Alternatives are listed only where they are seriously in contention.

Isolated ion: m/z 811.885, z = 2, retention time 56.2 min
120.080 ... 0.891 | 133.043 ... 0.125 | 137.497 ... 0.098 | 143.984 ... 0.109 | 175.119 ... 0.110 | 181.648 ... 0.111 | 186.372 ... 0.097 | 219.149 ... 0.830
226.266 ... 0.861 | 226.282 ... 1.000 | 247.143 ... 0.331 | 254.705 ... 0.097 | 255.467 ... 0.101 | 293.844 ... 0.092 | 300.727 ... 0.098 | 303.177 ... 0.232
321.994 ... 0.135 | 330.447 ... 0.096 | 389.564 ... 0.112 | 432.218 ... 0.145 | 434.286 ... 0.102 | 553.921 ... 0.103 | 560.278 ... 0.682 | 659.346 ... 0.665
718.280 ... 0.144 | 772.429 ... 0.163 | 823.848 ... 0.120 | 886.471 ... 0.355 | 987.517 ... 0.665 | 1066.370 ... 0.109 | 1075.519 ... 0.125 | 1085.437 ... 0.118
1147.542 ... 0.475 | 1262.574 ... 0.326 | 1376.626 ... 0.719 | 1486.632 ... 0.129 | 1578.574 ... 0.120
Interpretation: FVNDC(+57.02)TNLVQEQR
Conf.: almost certain
Modifications: carbamidomethylation on C5
Calculated monoisotopic mass: 1621.7519 Da
Share of listed intensity explained: 62%
Source protein: Uncharacterized protein (CHLRE_09g417200v5, A8J538)
Organism: Chlamydomonas reinhardtii
Neutral mass: 1621.755 Da
Order taken from the database: F1-V2
Matched peaks:
120.080,imm. F
133.043,imm. C(cam)
175.119,y(1)
219.149,a(2)
247.143,b(2)
303.177,y(2)
432.218,y(3)
560.278,y(4)
659.346,y(5)
772.429,y(6)
886.471,y(7)
987.517,y(8)
1147.542,y(9)
1262.574,y(10)
1376.626,y(11)

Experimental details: Organisms in this study: Synechocystis sp. PCC 6803 and Chlamydomonas reinhardtii. Sample details: extract: co-immunoprecipitation eluate, in-gel trypsin digest. Proteins were cut into peptides with trypsin. The experiment used HCD for fragmentation.